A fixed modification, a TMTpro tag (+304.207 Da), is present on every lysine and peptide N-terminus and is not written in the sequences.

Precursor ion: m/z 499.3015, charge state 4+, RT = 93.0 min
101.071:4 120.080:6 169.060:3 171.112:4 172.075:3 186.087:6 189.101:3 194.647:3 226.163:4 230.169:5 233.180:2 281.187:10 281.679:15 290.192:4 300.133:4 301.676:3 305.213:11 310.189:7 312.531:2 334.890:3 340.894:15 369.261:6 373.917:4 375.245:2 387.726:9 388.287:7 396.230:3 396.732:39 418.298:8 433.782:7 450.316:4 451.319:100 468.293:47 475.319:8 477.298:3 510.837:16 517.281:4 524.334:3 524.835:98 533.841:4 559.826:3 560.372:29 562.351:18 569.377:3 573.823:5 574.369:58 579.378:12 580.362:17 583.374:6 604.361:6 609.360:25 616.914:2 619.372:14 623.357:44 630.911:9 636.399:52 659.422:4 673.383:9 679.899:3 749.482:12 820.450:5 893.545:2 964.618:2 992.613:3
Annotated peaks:
451.319 y1
226.163 y1(2+)
579.378 y2
290.192 y2(2+)
636.399 y3
749.482 y4
375.245 y4(2+)
369.261 b1(2+)
433.782 b2(2+)
517.281 b3(2+)
573.823 b4(2+)
623.357 b5(2+)
679.899 b6(2+)
562.351 y2-NH3
281.679 y2-NH3(2+)
619.372 y3-NH3
310.189 y3-NH3(2+)
468.293 b3-H3PO4(2+)
524.835 b4-H3PO4(2+)
574.369 b5-H3PO4(2+)
630.911 b6-H3PO4(2+)
659.422 b7-H3PO4(2+)
171.112 int(LG)
186.087 int(GQ)
101.071 Q immonium
305.213 tag ion
Putative peptide: KES(+79.97)LVLGQK [99%]
Elemental formula: C68[13C]21H156N15[15N]6O26P | Precursor error: -1.3 ppm | Backbone bonds with an ion: 8 of 8 | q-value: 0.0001

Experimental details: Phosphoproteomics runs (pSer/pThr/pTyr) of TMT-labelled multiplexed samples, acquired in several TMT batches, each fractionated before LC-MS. Sample details: fraction: 1. For digestion, trypsin was used. Precursors were fragmented using HCD.